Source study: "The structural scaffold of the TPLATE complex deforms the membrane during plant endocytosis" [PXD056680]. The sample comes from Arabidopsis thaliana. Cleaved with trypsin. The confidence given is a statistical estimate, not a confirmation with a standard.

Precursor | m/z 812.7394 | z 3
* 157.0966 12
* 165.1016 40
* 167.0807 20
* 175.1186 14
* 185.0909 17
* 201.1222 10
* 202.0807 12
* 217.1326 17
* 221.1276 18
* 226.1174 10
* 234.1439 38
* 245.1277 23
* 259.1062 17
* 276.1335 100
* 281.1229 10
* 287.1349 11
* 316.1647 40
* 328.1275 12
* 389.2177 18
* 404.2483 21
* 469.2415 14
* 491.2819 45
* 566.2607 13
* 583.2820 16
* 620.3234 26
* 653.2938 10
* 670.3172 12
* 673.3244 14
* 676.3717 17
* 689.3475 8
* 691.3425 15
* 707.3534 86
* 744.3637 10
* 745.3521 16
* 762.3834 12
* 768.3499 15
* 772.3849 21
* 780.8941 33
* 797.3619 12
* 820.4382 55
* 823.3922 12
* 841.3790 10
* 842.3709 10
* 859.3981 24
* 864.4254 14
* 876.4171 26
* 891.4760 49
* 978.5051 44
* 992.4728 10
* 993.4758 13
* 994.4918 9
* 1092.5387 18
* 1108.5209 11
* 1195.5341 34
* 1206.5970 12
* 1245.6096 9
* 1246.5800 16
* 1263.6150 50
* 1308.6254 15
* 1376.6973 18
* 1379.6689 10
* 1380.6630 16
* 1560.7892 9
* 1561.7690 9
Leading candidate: FQLSNTANPSLGNNSALSESGLSK (prob. 99%)
Bond coverage: 17 of 23
Neutral mass: 2435.196 Da
Specificity: one end was not made by the enzyme
Stretches of unproven order: F1-Q2, S4-T6, P9-S10, G21-L22, S23-K24
Assigned peaks: y2 234.1439, y4 404.2483, y5 491.2819, y6 620.3234, y7 707.3534, y8 820.4382, y9 891.4760, y10 978.5051, y11 1092.5387, y12 1206.5970, y13 1263.6150, y14 1376.6973, y16 1560.7892, y16^2+ 780.8941, b2 276.1335, b3 389.2177, b6 691.3425, b7 762.3834, b8 876.4171, y7-18 689.3475, y13-18 1245.6096, y13-17 1246.5800, y16-17^2+ 772.3849, y18-18^2+ 864.4254, b2-17 259.1062, b6-18 673.3244, b7-18 744.3637, b7-17 745.3521, b8-17 859.3981, internal PS-28 157.0966, internal PS-18 167.0807, internal PS 185.0909, internal LS 201.1222, internal SN 202.0807, internal NTA 287.1349, internal PSLGN 469.2415, internal PSLGNN 583.2820